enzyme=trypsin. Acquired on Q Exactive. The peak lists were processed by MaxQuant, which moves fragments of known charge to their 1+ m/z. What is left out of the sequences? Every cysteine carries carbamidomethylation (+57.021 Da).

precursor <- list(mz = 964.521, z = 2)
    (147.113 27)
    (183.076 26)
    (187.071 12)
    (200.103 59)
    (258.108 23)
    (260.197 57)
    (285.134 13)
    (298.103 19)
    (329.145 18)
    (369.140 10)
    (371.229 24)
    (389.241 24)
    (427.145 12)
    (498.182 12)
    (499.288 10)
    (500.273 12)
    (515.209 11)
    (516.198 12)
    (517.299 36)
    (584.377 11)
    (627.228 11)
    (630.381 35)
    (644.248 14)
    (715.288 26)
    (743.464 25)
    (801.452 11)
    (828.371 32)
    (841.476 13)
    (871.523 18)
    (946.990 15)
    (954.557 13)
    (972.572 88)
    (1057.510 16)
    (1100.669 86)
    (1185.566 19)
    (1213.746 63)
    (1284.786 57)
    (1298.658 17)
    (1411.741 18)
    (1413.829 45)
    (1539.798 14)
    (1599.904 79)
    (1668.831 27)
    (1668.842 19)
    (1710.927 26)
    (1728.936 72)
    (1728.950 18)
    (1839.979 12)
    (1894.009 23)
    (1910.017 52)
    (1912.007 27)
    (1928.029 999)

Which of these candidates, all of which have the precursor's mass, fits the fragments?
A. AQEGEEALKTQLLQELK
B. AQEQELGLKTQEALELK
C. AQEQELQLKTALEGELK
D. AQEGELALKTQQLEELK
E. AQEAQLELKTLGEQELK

Best fit: A

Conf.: very strong
Annotated peaks:
- parent, 1928.029
- y(8), 972.572
- y(9), 1100.669
- y(14), 1599.904
- y(15), 1728.936
- y(10), 1213.746
- b(2), 200.103
- y(11), 1284.786
- y(2), 260.197
- y(12), 1413.829
- y(4), 517.299
- y(5), 630.381
- b(8), 828.371
- y(1), 147.113
- b(7), 715.288
- y(15)-H2O, 1710.927
- b(2)-NH3, 183.076
- y(6), 743.464
- y(3), 389.241
- y(3)-H2O, 371.229
- int QE, 258.108
- b(11), 1185.566
- b(15), 1668.842
- b(3), 329.145
- y(7), 871.523
- b(13), 1411.741
- b(12), 1298.658
- b(10), 1057.510
- b(14), 1539.798
- b(6), 644.248
- y(8)-H2O, 954.557
- b(5)-NH3, 498.182
- y(16)-NH3, 1839.979
- y(4)-NH3, 500.273
- int EG, 187.071
- b(6)-NH3, 627.228
- b(5), 515.209
- y(4)-H2O, 499.288
- b(4)-NH3, 369.140